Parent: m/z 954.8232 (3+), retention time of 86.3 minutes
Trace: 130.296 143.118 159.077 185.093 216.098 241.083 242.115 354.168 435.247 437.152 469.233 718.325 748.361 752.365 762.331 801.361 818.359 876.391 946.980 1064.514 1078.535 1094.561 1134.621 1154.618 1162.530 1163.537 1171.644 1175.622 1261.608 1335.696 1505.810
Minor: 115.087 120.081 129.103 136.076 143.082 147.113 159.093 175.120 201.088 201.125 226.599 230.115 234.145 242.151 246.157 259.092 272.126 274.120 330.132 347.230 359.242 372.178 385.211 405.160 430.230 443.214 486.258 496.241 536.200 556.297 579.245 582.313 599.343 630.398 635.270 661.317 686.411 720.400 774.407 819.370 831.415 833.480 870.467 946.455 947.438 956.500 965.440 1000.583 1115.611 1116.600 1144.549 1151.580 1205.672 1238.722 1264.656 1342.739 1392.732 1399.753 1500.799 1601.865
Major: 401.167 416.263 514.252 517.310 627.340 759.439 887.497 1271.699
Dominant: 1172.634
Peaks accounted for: 175.12 y1 +R, 246.16 y2 +A, 359.24 y3 +L, 416.26 y4 +G, 517.31 y5 +T, 630.40 y6 +I, 759.44 y7 +Q[+0.9840], 887.50 y8 +Q, 1000.58 y9 +L, 1115.61 y10 +D, 1172.63 y11 +G, 1271.70 y12 +V, 1342.74 y13 +A, 1399.75 y14 +G, 1500.80 y15 +T, 1601.87 y16 +T, 143.08 b2 +AA, 272.13 b3 +E, 401.17 b4 +E, 514.25 b5 +I, 627.34 b6 +I, 774.41 b7 +F, 946.46 b9 +GD, 1162.53 b11 +SE, 1261.61 b12 +V, 870.47 y8-NH3, 435.25 y8-H2O(2+), 1154.62 y11-H2O, 496.24 b5-H2O, 115.09 a2, 486.26 a5, 599.34 a6, 159.08 internal TG, 201.09 internal AE, 201.13 internal VT, 230.12 internal TGA, 241.08 internal EE-H2O, 242.15 internal LQ, 259.09 internal EE, 330.13 internal AEE, 354.17 internal EEI-H2O, 372.18 internal EEI, 385.21 internal VGDL, 443.21 internal AEEI, 120.08 imm F, 1163.54 b11 isotope
Best hit: AAEEIIFGDSEVTTGAVGDLQQ[+0.9840]ITGLAR (firm)
Elemental formula: C123H200N32O46; Calculated mass: 2861.4294 Da; Error: +6.4 ppm; Intensity explained: 69%; Backbone bonds with an ion: 24 of 27; Measured neutral mass: 2861.448 Da

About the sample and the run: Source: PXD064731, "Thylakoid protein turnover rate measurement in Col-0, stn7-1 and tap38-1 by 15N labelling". The sample was prepared from Arabidopsis thaliana. Thylakoid proteins reduced (TCEP), alkylated (iodoacetamide), trypsin in-solution digest, C18 desalting; nano-LC (Ultimate 3000, PepMap C18) on Orbitrap Exploris 240 with a long acetonitrile gradient; 15N metabolic labelling for turnover. The sample: strain: Col-0; genotype: wild type; treatment: 15N metabolic labelling. The proteins were cleaved with trypsin. Peptides were fragmented with HCD and the spectra were recorded on Orbitrap Exploris 240.